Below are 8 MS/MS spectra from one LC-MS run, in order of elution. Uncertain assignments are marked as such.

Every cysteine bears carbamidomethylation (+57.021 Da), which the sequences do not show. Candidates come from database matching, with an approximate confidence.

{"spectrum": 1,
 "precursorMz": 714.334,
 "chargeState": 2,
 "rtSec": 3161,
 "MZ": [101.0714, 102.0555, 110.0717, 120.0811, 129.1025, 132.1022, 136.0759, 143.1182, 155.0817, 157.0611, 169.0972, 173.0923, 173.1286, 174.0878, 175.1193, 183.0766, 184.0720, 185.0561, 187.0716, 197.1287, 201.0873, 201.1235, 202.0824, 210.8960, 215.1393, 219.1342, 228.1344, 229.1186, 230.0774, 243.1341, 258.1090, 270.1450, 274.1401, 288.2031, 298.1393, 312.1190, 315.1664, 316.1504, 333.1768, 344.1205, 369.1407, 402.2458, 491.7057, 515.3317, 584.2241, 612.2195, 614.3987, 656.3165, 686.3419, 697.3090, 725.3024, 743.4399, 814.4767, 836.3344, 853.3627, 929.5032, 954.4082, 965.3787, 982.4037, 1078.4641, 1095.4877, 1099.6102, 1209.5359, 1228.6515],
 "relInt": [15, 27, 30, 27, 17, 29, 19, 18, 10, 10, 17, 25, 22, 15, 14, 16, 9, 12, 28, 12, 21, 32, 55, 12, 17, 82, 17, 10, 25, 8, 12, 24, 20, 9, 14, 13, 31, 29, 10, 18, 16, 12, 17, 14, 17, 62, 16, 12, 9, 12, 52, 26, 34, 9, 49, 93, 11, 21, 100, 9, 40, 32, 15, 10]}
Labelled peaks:
imm(Q): 101.0714
imm(E): 102.0555
imm(H): 110.0717
y1: 132.1022
y2-H2O: 201.1235
a2: 202.0824
int EL-CO: 215.1393
y2: 219.1342
int LN: 228.1344
b2: 230.0774
int EL: 243.1341
int QE: 258.1090
y3-H2O: 315.1664
y3-NH3: 316.1504
y3: 333.1768
b3: 344.1205
b8²⁺: 491.7057
a5: 584.2241
b5: 612.2195
y6-NH3: 686.3419
a6: 697.3090
b6: 725.3024
b7-NH3: 836.3344
b7: 853.3627
a8: 954.4082
b8-NH3: 965.3787
b8: 982.4037
b9-NH3: 1078.4641
b9: 1095.4877
b10: 1209.5359
Plausible peptides:
1) DNNMHIQELNSL, probability 99%

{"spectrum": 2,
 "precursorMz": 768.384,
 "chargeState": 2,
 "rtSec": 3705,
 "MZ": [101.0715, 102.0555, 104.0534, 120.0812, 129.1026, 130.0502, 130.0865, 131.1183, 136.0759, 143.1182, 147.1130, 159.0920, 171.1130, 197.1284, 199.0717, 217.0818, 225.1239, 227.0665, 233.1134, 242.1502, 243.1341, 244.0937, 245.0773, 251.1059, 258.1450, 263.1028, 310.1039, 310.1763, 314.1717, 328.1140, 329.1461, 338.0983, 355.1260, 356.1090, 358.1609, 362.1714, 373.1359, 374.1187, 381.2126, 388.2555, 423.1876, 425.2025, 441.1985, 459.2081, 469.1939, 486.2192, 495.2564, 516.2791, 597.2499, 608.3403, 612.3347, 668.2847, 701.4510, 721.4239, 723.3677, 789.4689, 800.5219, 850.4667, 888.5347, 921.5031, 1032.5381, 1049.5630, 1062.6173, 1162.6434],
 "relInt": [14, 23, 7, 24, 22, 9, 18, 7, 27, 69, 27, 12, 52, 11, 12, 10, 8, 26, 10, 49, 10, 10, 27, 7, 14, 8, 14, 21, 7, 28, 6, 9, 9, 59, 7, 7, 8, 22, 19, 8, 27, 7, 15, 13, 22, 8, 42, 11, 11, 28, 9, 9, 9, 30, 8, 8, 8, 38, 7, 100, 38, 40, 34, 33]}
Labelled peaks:
imm(Q): 101.0715
a1: 102.0555
y1-H2O: 129.1026
y1-NH3: 130.0865
imm(Y): 136.0759
y1: 147.1130
a2: 217.0818
int EL-H2O: 225.1239
b2-H2O: 227.0665
int LQ: 242.1502
int EL: 243.1341
b2: 245.0773
y2: 310.1763
int AEL: 314.1717
int QAE: 329.1461
b3-H2O: 356.1090
int N(deam)EL: 358.1609
b3: 374.1187
y3: 381.2126
b4-H2O: 469.1939
int N(deam)ELQ: 486.2192
y4: 495.2564
y9-H2O²⁺: 516.2791
b5-H2O: 597.2499
y5: 608.3403
b6-H2O: 668.2847
y6: 721.4239
y7: 850.4667
y8: 921.5031
y9-NH3: 1032.5381
y9: 1049.5630
y10: 1162.6434
Plausible peptides:
1) EN(deam)ELQAELLNAYK, probability 98%

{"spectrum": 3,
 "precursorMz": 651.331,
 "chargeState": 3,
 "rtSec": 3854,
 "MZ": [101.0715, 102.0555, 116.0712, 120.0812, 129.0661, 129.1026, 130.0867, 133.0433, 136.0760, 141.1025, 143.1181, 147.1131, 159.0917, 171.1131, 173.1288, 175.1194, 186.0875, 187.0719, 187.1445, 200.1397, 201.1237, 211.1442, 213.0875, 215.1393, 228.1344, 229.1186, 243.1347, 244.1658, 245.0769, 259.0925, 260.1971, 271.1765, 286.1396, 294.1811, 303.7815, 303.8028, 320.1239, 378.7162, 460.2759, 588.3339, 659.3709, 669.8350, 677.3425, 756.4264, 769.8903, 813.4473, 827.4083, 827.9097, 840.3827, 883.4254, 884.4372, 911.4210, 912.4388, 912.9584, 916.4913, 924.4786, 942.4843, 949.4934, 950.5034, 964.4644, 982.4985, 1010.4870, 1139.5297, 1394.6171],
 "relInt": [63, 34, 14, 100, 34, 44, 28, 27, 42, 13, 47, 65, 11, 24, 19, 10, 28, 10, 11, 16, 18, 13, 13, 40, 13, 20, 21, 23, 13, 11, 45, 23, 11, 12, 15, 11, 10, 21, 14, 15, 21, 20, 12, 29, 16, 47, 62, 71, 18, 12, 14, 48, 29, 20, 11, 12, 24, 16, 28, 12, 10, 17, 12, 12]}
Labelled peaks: nothing assigned
Plausible peptides: unassigned

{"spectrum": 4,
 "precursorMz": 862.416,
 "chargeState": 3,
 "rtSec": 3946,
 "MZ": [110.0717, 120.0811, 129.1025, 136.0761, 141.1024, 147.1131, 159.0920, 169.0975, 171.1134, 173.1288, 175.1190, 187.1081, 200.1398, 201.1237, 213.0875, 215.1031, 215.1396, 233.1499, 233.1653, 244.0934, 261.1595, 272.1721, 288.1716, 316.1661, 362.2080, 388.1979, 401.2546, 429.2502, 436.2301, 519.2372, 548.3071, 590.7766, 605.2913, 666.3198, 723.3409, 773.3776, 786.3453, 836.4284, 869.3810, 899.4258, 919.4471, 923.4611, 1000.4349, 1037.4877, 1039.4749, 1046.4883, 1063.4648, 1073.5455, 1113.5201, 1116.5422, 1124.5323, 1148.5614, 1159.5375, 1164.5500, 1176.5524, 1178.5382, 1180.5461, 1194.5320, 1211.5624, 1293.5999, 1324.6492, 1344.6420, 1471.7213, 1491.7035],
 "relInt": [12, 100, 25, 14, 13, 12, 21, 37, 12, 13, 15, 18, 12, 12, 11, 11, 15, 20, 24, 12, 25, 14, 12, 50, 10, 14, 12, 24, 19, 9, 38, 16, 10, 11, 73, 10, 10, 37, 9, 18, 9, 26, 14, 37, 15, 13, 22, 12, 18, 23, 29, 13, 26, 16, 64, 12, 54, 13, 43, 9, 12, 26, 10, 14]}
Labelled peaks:
imm(F): 120.0811
int LG: 171.1134
int LS-CO: 173.1288
y1: 175.1190
a2: 187.1081
int AK: 200.1398
int LS: 201.1237
int DP: 213.0875
b2: 215.1031
int LF-CO: 233.1653
int LF: 261.1595
y3: 436.2301
y5: 666.3198
y6: 723.3409
y7: 836.4284
y8: 923.4611
b9: 1000.4349
y9: 1037.4877
b10: 1113.5201
y10: 1124.5323
b21²⁺: 1148.5614
y21-H2O²⁺: 1176.5524
y11-NH3: 1194.5320
y11: 1211.5624
y12: 1324.6492
y13: 1471.7213
Plausible peptides:
1) VDPDAKDCVLFLSSNSLGTEFNR selected as M+1, probability 99%

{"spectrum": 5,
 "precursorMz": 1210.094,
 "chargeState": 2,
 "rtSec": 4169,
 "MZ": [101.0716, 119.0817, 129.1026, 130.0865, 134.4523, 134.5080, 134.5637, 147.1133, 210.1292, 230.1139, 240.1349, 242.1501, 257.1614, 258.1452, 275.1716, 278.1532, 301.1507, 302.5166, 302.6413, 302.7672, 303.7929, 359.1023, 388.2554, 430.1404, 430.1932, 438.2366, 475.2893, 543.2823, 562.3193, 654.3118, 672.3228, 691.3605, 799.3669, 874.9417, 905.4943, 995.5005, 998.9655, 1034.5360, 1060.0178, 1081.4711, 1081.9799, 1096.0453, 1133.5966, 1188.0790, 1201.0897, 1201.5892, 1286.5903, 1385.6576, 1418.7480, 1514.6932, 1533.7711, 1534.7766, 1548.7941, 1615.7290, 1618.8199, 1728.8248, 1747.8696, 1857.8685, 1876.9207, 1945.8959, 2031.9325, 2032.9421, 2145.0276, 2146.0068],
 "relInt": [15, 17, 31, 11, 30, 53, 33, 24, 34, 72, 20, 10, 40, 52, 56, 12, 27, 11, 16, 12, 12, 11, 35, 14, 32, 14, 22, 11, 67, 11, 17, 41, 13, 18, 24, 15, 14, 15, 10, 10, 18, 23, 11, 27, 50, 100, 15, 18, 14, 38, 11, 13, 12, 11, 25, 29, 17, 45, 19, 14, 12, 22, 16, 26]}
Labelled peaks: nothing assigned
Plausible peptides: none found

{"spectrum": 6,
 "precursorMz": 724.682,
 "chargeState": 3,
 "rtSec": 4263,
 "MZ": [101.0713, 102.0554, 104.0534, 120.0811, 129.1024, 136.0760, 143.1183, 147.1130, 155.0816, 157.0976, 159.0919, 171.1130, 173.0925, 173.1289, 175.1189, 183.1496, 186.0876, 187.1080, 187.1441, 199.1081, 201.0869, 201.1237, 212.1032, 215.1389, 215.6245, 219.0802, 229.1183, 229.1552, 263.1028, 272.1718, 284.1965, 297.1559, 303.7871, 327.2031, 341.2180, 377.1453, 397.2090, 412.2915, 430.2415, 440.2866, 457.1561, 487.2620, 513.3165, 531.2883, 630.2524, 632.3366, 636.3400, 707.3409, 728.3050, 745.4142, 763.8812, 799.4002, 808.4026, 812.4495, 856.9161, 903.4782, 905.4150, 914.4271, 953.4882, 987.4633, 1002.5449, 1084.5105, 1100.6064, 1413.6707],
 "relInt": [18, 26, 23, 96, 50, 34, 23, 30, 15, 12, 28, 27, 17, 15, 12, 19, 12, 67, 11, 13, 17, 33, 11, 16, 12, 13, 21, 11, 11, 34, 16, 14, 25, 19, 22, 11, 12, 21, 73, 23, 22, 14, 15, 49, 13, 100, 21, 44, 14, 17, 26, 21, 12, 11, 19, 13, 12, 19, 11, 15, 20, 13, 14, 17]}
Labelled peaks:
imm(E): 102.0554
a2: 143.1183
imm(W): 159.0919
b2: 171.1130
y1: 175.1189
y4²⁺: 215.6245
b3: 284.1965
b4: 341.2180
a5: 412.2915
y4: 430.2415
b5: 440.2866
int DDPE: 457.1561
y5: 531.2883
y6: 632.3366
y7: 745.4142
Plausible peptides:
1) GLLGVWNDDPEDDLTTPTGR selected as M+1, probability 90%

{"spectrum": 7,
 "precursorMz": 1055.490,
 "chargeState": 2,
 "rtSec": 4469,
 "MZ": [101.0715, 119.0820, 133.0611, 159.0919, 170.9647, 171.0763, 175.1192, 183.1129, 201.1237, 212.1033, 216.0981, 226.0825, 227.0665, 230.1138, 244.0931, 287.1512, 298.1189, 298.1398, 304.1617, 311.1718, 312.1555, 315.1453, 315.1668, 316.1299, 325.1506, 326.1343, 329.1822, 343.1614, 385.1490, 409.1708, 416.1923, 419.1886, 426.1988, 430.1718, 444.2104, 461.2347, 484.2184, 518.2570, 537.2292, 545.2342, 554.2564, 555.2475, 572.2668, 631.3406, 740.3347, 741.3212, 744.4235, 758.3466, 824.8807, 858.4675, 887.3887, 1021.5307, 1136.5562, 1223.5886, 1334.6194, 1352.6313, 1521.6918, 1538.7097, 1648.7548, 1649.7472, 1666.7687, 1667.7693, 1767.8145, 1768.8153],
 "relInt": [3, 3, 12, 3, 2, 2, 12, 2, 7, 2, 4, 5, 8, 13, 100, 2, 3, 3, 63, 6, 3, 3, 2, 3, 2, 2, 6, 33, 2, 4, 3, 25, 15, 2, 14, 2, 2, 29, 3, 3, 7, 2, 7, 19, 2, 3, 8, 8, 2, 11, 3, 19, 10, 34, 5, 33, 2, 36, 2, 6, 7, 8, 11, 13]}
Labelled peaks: nothing assigned
Plausible peptides: no confident match

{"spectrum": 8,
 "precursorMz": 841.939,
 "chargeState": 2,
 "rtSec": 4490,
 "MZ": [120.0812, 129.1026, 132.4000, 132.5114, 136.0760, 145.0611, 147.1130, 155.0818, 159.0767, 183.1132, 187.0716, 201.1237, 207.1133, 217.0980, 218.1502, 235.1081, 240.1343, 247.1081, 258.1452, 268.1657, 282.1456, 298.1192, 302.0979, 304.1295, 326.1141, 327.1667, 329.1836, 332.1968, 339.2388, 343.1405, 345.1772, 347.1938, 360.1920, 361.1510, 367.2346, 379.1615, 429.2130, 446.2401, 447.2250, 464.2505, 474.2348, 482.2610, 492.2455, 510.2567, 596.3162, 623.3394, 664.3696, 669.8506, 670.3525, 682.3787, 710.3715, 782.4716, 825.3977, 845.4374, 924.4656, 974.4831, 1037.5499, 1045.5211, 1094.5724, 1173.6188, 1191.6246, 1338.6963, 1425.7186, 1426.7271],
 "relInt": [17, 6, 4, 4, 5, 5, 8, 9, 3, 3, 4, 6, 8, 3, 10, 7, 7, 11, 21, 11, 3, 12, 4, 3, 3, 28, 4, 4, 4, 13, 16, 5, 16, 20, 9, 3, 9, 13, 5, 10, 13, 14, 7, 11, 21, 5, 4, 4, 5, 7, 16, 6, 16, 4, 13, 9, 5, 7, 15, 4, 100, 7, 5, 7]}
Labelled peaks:
imm(F): 120.0812
y1-H2O: 129.1026
imm(Y): 136.0760
b2: 145.0611
y1: 147.1130
int PG: 155.0818
y2-NH3: 201.1237
int SF-CO: 207.1133
int SF-H2O: 217.0980
y2: 218.1502
int SF: 235.1081
b3-H2O: 240.1343
b3: 258.1452
int PGL: 268.1657
b4-H2O: 327.1667
y3-H2O: 329.1836
b4: 345.1772
y3: 347.1938
int PGLV: 367.2346
a5: 464.2505
b5-H2O: 474.2348
int PGLVD: 482.2610
b5: 492.2455
y4: 510.2567
y11²⁺: 596.3162
y5: 623.3394
y12²⁺: 669.8506
y12²⁺ isotope: 670.3525
y6: 710.3715
y7: 825.3977
y8: 924.4656
y9: 1037.5499
y10: 1094.5724
b12: 1173.6188
y11: 1191.6246
y12: 1338.6963
y13: 1425.7186
y13 isotope: 1426.7271
Plausible peptides:
1) SGLSFPGLVDSIYEAK, probability 99%

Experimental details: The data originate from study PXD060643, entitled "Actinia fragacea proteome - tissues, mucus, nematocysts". Organism of origin: Actinia fragacea. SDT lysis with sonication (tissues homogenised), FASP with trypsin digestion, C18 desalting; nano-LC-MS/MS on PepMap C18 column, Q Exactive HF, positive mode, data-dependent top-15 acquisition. Sample details: extract: SDT buffer protein extract, trypsin digest. The digestion used trypsin. MS2 spectra: HCD, acquired on Q Exactive HF.